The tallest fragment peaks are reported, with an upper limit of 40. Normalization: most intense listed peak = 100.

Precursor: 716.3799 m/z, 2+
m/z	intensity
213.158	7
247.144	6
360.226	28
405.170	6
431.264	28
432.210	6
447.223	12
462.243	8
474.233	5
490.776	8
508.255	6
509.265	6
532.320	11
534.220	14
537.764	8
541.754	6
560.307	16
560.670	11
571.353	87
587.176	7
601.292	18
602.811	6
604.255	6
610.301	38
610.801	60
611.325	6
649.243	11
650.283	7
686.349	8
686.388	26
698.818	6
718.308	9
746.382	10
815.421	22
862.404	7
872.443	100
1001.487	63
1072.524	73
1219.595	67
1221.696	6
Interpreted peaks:
  213.158 b2
  247.144 internal-VF
  360.226 b3
  431.264 b4
  447.223 internal-VFAE
  560.307 b5
  571.353 y5
  601.292 y11-H2O²⁺
  610.301 y11²⁺
  686.388 y6
  746.382 b7
  815.421 y7
  872.443 y8
  1001.487 y9
  1072.524 y10
  1219.595 y11
Peptide: IVFAEGEDPSVIR
Certainty: firm, 99%
Competing matches: nothing close
Molecular formula: C64H102N16O21 | Error: +3.3 ppm | Explained intensity: 72% | Backbone bonds with an ion: 7 of 12 | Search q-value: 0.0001 | Protein: NADP-dependent malic enzyme (CCNA_03663, A0A0H3CFK2) | Location: 454-466 | Observed mass: 1430.745 Da | Stretches of unproven order: I1-V2, P9-R13

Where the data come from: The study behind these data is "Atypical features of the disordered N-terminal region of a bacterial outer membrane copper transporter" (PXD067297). Source species: Caulobacter vibrioides NA1000. Recorded for this sample: strain: NA1000; medium: PYE. The enzyme used for digestion was trypsin. Mass spectrometer: timsTOF Pro.